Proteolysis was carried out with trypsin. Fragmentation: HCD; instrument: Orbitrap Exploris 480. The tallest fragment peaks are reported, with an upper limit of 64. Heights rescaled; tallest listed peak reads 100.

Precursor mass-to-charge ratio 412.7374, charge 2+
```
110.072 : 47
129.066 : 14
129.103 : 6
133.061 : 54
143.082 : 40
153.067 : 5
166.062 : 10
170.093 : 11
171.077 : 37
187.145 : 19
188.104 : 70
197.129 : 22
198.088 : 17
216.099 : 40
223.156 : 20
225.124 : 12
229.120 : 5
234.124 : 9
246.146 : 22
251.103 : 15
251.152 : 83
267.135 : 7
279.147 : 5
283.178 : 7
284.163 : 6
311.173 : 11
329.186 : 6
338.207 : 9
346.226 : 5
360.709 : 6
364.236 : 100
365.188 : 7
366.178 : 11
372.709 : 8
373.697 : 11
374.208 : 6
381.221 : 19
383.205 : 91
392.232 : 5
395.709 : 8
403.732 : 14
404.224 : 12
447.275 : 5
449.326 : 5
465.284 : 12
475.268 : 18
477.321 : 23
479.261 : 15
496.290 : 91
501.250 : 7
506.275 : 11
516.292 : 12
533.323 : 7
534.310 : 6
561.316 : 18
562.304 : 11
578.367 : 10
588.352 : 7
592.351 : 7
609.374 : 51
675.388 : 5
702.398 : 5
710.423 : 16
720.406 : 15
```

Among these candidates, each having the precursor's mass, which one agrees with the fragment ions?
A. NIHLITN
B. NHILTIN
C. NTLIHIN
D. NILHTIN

C, sequence NTLIHIN.

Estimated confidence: 99%
Peak assignments:
133.061	y1+
246.146	y2+
383.205	y3+
496.290	y4+
609.374	y5+
710.423	y6+
216.099	b2+
329.186	b3+
229.120	y2-NH3+
366.178	y3-NH3+
479.261	y4-NH3+
592.351	y5-NH3+
198.088	b2-H2O+
311.173	b3-H2O+
561.316	b5-H2O+
562.304	b5-NH3+
675.388	b6-NH3+
188.104	a2+
403.732	p-H2O++
404.224	p-NH3++
223.156	int IH-CO
251.152	int IH
364.236	int LIH
465.284	int TLIH
477.321	int LIHI
110.072	Imm-H